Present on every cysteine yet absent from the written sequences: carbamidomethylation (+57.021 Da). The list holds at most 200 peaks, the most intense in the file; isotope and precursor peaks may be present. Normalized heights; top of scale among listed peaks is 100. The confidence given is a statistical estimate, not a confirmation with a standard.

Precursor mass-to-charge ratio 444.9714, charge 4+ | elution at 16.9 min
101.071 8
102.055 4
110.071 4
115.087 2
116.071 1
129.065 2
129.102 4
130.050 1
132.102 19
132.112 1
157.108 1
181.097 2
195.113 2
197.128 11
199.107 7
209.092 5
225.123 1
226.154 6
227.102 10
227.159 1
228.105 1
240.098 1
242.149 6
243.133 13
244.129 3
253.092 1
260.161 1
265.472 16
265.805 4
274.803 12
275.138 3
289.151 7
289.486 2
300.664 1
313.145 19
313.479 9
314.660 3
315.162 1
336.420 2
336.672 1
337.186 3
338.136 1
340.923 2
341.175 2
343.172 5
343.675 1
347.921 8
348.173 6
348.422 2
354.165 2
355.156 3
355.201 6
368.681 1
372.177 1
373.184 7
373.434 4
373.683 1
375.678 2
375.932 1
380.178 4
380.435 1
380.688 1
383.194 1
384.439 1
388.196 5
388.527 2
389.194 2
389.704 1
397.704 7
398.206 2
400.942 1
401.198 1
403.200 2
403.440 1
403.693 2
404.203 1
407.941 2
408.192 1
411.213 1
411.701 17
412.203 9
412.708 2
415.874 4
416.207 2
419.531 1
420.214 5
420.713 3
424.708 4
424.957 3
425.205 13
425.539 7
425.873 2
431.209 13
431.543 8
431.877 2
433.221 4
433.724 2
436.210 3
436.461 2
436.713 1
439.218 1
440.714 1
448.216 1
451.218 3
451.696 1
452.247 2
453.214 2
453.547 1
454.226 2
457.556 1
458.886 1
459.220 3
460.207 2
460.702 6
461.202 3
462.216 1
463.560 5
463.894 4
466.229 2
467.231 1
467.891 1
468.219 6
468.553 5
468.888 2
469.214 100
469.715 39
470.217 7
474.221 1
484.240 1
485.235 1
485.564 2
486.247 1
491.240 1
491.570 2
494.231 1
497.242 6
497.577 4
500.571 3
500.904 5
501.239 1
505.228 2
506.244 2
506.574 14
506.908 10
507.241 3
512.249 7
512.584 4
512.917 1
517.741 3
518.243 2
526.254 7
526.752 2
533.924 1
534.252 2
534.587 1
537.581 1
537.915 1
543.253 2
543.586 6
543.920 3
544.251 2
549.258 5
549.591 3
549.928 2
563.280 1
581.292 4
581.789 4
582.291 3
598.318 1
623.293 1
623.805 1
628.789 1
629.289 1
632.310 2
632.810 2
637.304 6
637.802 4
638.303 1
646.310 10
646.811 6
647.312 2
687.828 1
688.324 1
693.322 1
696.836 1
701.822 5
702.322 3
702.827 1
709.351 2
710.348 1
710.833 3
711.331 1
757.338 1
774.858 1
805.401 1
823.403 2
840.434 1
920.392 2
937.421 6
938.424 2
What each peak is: 132.102 = y1; 260.161 = y2; 157.108 = b2^2; 314.660 = b5^2; 343.172 = b6^2; 411.701 = b7^2; 274.803 = b7^3; 937.421 = b8; 469.214 = b8^2; 313.145 = b8^3; 517.741 = b9^2; 581.789 = b10^2; 388.196 = b10^3; 646.310 = b11^2; 431.209 = b11^3; 463.560 = b12^3; 506.574 = b13^3; 549.258 = b14^3; 242.149 = y2-H2O; 243.133 = y2-NH3; 372.177 = y3-NH3; 920.392 = b8-NH3; 460.207 = b8-H2O^2; 460.702 = b8-NH3^2; 637.304 = b11-H2O^2; 440.714 = p-NH3^4; 199.107 = int(EP-CO); 209.092 = int(EP-H2O); 226.154 = int(PK); 227.102 = int(EP); 253.092 = int(HD); 452.247 = int(PKEP); 484.240 = int(KEPE); 581.292 = int(PKEPE); 709.351 = int(PKEPEQ); 101.071 = Q immonium; 102.055 = E immonium; 110.071 = H immonium; 227.159 = int(PK) 13C; 228.105 = int(EP) 13C; 275.138 = b7^3 13C; 313.479 = b8^3 13C; 315.162 = b5^2 13C; 343.675 = b6^2 13C; 388.527 = b10^3 13C; 412.203 = b7^2 13C; 412.708 = b7^2 13C2; 431.543 = b11^3 13C; 431.877 = b11^3 13C2; 461.202 = b8-NH3^2 13C; 463.894 = b12^3 13C; 469.715 = b8^2 13C; 470.217 = b8^2 13C2; 506.908 = b13^3 13C; 507.241 = b13^3 13C2; 518.243 = b9^2 13C; 549.591 = b14^3 13C; 549.928 = b14^3 13C2; 582.291 = b10^2 13C; 637.802 = b11-H2O^2 13C; 638.303 = b11-H2O^2 13C2; 646.811 = b11^2 13C; 647.312 = b11^2 13C2; 710.348 = int(PKEPEQ) 13C; 938.424 = b8 13C
Leading candidate: RRGEEGHDPKEPEQL, 99%
Modified residues: none
Calculated monoisotopic mass: 1775.8551 Da
Precursor mass error: +0.8 ppm
Share of listed intensity explained: 57%
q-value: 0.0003
Protein match: Heterogeneous nuclear ribonucleoprotein A3 (HNRNPA3, P51991)
Residues: 20-34
Termini: one end was not made by the enzyme

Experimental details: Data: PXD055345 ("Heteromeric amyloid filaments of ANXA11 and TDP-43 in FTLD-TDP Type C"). Sample origin: Homo sapiens. Experimental condition: material: prefrontal cortex, sarkosyl-insoluble filament extract; clinical group: FTLD-TDP type C; extract: sarkosyl-insoluble, chymotrypsin digest; fraction: 1. The proteins had been digested by chymotrypsin. Fragmentation was carried out by HCD, with Q Exactive Plus as the instrument.